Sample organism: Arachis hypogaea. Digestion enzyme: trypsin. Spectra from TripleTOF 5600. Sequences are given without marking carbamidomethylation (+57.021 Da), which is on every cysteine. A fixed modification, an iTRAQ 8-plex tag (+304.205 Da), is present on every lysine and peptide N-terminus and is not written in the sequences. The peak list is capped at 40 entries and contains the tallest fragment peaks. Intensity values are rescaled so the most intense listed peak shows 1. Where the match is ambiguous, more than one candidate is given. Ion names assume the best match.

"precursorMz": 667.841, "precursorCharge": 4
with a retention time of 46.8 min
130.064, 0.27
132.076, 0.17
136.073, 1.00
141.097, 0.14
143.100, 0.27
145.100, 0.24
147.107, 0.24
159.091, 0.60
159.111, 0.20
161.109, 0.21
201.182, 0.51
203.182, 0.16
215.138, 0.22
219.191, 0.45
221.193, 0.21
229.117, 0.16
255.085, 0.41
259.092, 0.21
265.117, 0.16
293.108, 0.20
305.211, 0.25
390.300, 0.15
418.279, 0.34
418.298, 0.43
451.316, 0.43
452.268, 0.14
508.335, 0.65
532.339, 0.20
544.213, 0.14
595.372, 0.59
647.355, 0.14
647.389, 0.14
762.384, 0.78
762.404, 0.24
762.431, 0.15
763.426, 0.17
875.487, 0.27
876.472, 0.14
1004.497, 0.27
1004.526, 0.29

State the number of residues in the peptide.
Length: 17 residues.

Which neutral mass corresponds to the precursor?
2667.335 Da, calculated as (m/z − 1.00728) × 4.

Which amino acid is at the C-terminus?
Residue: lysine (K).

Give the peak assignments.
{"451.316": "y1 +K", "508.335": "y2 +G", "595.372": "y3 +S", "418.298": "b1 +I", "532.339": "b2 +N", "647.355": "b3 +D", "762.384": "b4 +D", "875.487": "b5 +L", "1004.526": "b6 +E", "763.426": "y4-18", "390.300": "a1", "229.117": "int. DL", "136.073": "imm. Y", "159.091": "imm. W", "305.211": "tag ion"}

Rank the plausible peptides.
1. INDDLEYSVEIYEWSGK [99%]

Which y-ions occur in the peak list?
y1, y2 and y3.